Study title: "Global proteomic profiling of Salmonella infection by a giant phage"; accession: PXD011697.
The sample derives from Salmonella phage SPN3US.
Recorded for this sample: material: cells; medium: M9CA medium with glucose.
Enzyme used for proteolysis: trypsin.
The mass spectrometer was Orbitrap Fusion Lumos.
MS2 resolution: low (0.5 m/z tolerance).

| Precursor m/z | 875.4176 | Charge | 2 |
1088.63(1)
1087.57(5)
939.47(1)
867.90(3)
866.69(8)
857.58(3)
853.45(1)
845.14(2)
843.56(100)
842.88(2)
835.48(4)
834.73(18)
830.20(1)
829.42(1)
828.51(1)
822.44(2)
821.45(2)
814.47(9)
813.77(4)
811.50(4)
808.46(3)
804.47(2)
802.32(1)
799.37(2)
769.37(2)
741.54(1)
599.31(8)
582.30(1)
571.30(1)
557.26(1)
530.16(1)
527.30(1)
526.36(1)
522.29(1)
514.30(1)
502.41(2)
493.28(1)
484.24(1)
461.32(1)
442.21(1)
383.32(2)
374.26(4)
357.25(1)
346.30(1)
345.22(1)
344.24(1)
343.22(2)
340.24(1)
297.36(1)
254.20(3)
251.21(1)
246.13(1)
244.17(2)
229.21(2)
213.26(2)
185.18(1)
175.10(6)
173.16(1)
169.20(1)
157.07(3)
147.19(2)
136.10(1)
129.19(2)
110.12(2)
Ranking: {"RPETDAVSM[+15.9949]LMEQAR": "tentative", "RPETDAVSMLM[+15.9949]EQAR": "speculative"}
Positional isomers that this scan does not fully resolve.
Precursor neutral mass: 1748.821 Da
Annotated peaks for the leading candidate:
| m/z | ion |
|---|---|
| 157.07 | y1-H2O |
| 175.10 | y1 |
| 254.20 | b2 |
| 374.26 | y3 |
| 599.31 | b5 |